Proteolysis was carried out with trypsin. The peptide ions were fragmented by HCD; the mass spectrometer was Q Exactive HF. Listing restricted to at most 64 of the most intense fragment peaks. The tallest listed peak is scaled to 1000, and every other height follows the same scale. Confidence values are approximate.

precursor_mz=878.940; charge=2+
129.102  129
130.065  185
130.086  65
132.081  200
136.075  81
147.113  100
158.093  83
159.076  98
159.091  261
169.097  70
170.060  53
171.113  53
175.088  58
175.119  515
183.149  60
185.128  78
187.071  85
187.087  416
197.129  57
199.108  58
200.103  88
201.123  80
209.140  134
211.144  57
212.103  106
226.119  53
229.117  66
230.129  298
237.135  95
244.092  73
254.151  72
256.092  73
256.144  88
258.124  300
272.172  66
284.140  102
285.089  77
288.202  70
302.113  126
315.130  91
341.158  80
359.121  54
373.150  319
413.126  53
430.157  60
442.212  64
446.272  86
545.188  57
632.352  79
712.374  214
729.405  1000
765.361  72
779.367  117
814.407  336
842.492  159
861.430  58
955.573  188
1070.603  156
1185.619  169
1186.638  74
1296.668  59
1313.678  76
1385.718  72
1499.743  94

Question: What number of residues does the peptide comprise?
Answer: It contains 15 residues.

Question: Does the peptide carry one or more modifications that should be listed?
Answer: No, nothing to report.

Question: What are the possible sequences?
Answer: AWDAQDDLIPWGTLR
Estimated probability: 0.99

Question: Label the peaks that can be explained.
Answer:
| m/z | ion |
|---|---|
| 729.405 | y6 |
| 175.119 | y1 |
| 373.150 | b3 |
| 258.124 | b2 |
| 230.129 | a2 |
| 159.091 | immonium W |
| 712.374 | y6-NH3 |
| 955.573 | y8 |
| 1185.619 | y10 |
| 842.492 | y7 |
| 1070.603 | y9 |
| 302.113 | int WD |
| 284.140 | int PW |
| 159.076 | int GT |
| 1499.743 | y13 |
| 315.130 | int DAQ |
| 200.103 | int AQ |
| 256.144 | int PW-CO |
| 446.272 | y4 |
| 187.071 | int DA |
| 158.093 | y1-NH3 |
| 201.123 | int DL-CO |
| 341.158 | int PWG |
| 632.352 | y5 |
| 1313.678 | y11 |
| 244.092 | int QD |
| 288.202 | y2 |
| 229.117 | int DL |
| 442.212 | int PWGT |
| 430.157 | int DAQD |
| 183.149 | int IP-CO |
| 1296.668 | y11-NH3 |
| 211.144 | int IP |
| 359.121 | int QDD |

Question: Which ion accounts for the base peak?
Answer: The peak at m/z 729.405 is the ion y6, which here means the last 6 residues (PWGTLR), charge 1+.

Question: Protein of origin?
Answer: Dynein-1-alpha heavy chain, flagellar inner arm I1 complex (DHC1, Q9SMH3), residues 4221 to 4235; it is shared, with other genes numbering 1.